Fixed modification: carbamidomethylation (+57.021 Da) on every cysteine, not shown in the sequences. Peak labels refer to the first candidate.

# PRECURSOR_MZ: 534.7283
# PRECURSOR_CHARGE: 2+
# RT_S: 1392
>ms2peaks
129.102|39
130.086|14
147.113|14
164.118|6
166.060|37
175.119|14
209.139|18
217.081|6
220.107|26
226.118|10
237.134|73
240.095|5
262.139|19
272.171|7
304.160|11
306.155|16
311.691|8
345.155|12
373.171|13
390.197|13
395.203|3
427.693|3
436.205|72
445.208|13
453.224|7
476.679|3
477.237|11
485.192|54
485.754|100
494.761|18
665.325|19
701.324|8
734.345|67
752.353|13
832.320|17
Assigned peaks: 237.134 -> b2+ | 436.205 -> y7-H3PO4++ | 734.345 -> y6-H3PO4+ | 485.192 -> y7++ | 129.102 -> y1-H2O+ | 665.325 -> y5+ | 262.139 -> y2+ | 209.139 -> a2+ | 832.320 -> y6+ | 306.155 -> b3-H3PO4+ | 147.113 -> y1+ | 130.086 -> y1-NH3+ | 390.197 -> y3+ | 373.171 -> y3-NH3+ | 453.224 -> b4-H3PO4+ | 476.679 -> y7-NH3++
Suggested sequence: VHS[Phospho]FQQDK
Confidence: confident
PTMs: phosphorylation on S3
Formula: C43H66N13O17P
Share of listed intensity explained: 60%
Backbone bonds with an ion: 6 of 7
From protein: Treslin (TICRR, Q7Z2Z1)
Species: Homo sapiens
Precursor neutral mass: 1067.442 Da
Order not shown by the fragments: F4-Q5

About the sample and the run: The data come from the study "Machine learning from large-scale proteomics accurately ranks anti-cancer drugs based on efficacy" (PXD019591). Derived from Homo sapiens. Conditions of this sample: material: cancer cell line. Digestion enzyme: trypsin. Data acquired on Q Exactive Plus.